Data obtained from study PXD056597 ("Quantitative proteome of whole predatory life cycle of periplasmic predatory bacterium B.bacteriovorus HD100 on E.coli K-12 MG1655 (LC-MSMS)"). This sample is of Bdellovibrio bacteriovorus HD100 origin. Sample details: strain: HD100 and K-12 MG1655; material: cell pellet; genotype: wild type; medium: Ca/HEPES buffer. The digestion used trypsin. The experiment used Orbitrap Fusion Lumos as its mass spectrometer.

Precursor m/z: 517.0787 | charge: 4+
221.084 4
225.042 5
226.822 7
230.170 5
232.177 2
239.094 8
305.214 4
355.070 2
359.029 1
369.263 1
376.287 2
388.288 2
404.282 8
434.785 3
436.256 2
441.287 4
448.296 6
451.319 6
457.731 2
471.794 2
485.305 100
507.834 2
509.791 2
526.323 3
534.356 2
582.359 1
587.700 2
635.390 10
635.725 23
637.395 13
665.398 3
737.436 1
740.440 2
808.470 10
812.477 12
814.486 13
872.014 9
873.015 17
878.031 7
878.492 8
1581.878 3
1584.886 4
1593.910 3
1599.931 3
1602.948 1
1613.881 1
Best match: (tmtpro)-K(tmtpro)AGADMK(tmtpro)K(tmtpro) (prob. 90%)
Mods: a TMTpro tag on the N-terminus, a TMTpro tag on K1, a TMTpro tag on K7 and a TMTpro tag on K8
Intensity explained: 5%
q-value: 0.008
Taxon: Bdellovibrio bacteriovorus
Ions assigned: 451.319 (y1+); 507.834 (y3++); 369.263 (b1++); 526.323 (b5++); 305.214 (intact tag)